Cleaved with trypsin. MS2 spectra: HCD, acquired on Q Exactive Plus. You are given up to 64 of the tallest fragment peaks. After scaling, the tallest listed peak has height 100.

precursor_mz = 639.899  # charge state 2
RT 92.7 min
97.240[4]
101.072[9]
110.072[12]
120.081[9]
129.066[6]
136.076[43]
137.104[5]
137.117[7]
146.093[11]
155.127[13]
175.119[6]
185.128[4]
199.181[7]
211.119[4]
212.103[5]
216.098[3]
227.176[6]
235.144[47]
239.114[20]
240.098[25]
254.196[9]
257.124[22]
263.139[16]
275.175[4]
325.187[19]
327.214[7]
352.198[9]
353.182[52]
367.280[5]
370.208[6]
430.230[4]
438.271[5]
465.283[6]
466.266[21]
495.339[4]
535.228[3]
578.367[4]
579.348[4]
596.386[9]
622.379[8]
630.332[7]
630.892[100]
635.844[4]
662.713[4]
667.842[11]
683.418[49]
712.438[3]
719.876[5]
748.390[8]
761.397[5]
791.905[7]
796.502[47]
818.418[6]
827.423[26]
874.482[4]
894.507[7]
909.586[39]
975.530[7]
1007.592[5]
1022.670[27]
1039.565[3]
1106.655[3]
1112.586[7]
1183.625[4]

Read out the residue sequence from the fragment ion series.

Precursor record: m/z 639.899 | charge 2+ | neutral mass 1277.783 Da.

In the y series, reading runs from the C-terminus and begins at water plus a proton (19.018):
y1 155.127: +136.109 = K(+8.01)
y2 254.196: +99.069 = V
y3 367.280: +113.084 = L/I
y4 495.339: +128.059 = Q
y? 796.502: +301.163 = an unresolved gap
y? 909.586: +113.084 = L/I
y? 1022.670: +113.084 = L/I
Delta mass, final y ion to intact peptide (MH+): 256.12 = a gap consistent with Q + Q

Start at 1.007 (a proton) and follow the b series from the N-terminus:
b2 257.124: +256.117 = a gap consistent with Q + Q
b3 370.208: +113.084 = L/I

Reading, N- to C-terminus: (256.117 Da)LL(301.163 Da)QLVK(+8.01) (unresolved stretches are given as masses). L stands for leucine or isoleucine, which have the same mass.

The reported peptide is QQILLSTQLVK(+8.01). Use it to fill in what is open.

- QQ: calculated 256.117, observed 256.117
- LST: calculated 301.164, observed 301.163
The peptide's calculated mass is 1277.780 Da.

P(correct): 0.99
Ion assignments: a1 at 101.07 | y1-H2O at 137.12 | y1 at 155.13 | int(IL-CO) at 199.18 | int(IL) at 227.18 | b2-H2O at 239.11 | b2-NH3 at 240.10 | y2 at 254.20 | b2 at 257.12 | b3-H2O at 352.20 | b3-NH3 at 353.18 | y3 at 367.28 | b3 at 370.21 | int(LSTQ) at 430.23 | b4-H2O at 465.28 | b4-NH3 at 466.27 | y4 at 495.34 | b5-H2O at 578.37 | b5-NH3 at 579.35 | precursor-H2O^2+ at 630.89 | y7 at 796.50 | b8-H2O at 894.51 | y8 at 909.59 | b9-H2O at 1007.59 | y9 at 1022.67 | b10-H2O at 1106.66